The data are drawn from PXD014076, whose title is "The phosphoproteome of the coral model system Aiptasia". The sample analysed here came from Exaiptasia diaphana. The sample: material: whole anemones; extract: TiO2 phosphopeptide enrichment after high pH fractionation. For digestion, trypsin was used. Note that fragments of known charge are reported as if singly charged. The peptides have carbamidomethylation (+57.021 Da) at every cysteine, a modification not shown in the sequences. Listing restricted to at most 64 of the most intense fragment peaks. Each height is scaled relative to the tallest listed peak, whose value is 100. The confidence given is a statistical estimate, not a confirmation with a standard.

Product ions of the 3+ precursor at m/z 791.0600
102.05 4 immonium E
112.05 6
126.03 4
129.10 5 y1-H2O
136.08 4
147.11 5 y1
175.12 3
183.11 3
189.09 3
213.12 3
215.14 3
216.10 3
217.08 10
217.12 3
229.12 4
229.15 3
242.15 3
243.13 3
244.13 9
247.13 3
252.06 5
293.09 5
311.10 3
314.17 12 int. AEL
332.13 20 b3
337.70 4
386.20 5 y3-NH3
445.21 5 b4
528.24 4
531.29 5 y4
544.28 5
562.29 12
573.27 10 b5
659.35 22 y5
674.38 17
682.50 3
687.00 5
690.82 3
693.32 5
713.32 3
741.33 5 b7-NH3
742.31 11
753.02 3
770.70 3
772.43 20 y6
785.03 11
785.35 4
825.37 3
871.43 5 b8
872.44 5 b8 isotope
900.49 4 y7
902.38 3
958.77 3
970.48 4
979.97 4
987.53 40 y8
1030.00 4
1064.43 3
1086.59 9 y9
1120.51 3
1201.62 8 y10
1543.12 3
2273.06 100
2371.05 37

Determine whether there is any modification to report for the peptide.
Modifications to report: none.

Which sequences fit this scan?
1. MAELQGQLGNQDVSQIQQQQK [confident]

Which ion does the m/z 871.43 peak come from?
At m/z 871.43 the ion is b8, which denotes the first 8 residues (MAELQGQL), charge 1+.

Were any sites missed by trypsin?
Missed sites: 0.

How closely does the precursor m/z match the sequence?
Since the calculated m/z is 791.0605, the error works out to -0.7 ppm.

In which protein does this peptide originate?
Programmed cell death protein 5 (A0A913YXF1), residues 14 to 34.